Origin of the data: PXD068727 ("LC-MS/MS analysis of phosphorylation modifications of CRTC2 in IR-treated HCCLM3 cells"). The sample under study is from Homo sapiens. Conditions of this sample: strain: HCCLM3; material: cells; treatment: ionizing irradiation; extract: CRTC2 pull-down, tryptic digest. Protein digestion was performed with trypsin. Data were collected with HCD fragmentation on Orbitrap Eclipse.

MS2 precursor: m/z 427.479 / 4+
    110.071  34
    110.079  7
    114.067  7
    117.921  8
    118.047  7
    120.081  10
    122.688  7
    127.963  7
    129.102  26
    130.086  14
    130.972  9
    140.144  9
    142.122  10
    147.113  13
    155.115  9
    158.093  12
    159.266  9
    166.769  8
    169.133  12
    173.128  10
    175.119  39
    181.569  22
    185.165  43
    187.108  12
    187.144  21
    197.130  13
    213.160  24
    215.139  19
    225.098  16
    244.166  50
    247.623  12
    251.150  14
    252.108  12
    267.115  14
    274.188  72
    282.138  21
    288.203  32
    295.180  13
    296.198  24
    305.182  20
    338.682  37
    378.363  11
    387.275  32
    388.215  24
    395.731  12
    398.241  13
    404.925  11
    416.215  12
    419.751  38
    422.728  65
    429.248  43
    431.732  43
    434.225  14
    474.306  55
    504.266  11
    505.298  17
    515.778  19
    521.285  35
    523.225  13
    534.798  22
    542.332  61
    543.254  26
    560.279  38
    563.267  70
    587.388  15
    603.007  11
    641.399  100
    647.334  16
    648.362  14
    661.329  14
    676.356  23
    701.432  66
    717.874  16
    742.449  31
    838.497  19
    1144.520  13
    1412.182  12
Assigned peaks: 110.071: immonium H, 158.093: y(1)-NH3, 175.119: y(1), 274.188: y(2), 282.138: b(5)^2, 338.682: b(6)^2, 388.215: b(7)^2, 422.728: b(8)-H2O^2, 431.732: b(8)^2, 515.778: b(10)-H2O^2, 543.254: y(5)-NH3, 560.279: y(5), 563.267: b(5), 648.362: a(6), 676.356: b(6)
Candidate: RPDGHIVSVSVNGDVR
ID confidence: 90%
Elemental formula: C71H119N25O24 | Theoretical neutral mass: 1705.8860 Da | Matched intensity: 30% | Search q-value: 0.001 | Source protein: Regulatory-associated protein of mTOR (RPTOR, Q8N122) | Position in protein: 1222-1237 | Species: Homo sapiens | Observed mass: 1705.887 Da